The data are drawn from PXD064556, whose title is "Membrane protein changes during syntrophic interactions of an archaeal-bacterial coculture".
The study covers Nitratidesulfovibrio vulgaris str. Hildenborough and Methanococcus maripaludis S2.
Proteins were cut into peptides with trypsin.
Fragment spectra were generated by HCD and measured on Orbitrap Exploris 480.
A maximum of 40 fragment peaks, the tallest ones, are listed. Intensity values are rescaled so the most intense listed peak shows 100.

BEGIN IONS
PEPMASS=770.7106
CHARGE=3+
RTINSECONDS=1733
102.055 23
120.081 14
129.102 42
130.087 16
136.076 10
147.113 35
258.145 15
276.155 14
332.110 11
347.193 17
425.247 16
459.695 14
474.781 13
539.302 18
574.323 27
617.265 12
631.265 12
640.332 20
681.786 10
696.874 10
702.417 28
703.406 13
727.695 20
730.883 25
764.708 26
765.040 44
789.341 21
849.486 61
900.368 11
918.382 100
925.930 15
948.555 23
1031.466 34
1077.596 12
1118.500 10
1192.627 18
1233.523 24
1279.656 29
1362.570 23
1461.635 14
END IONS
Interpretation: ETREDGTEISDEVFKNIAEK (confidence 0.99)
Mods: none
Theoretical neutral mass: 2309.1023 Da
Mass error: +3.3 ppm
Organism: Methanococcus maripaludis
Observed mass: 2309.110 Da
Order taken from the database: T2-D5, G6-T7
Marked peaks: [(102.055, "a1"), (120.081, "imm F"), (129.102, "y1-H2O"), (130.087, "y1-NH3"), (147.113, "y1"), (258.145, "y2-H2O"), (276.155, "y2"), (332.110, "int(SDE)"), (347.193, "y3"), (425.247, "y7^2+"), (459.695, "b8^2+"), (474.781, "y8^2+"), (539.302, "y9^2+"), (574.323, "y5"), (617.265, "b11^2+"), (631.265, "b5"), (640.332, "y11^2+"), (681.786, "b12^2+"), (696.874, "y12^2+"), (702.417, "y6"), (727.695, "y19^3+"), (764.708, "precursor-H2O^3+"), (765.040, "precursor-NH3^3+"), (789.341, "b7"), (849.486, "y7"), (900.368, "b8-H2O"), (918.382, "b8"), (925.930, "b16^2+"), (948.555, "y8"), (1031.466, "b9"), (1077.596, "y9"), (1118.500, "b10"), (1192.627, "y10"), (1233.523, "b11"), (1279.656, "y11"), (1362.570, "b12"), (1461.635, "b13")]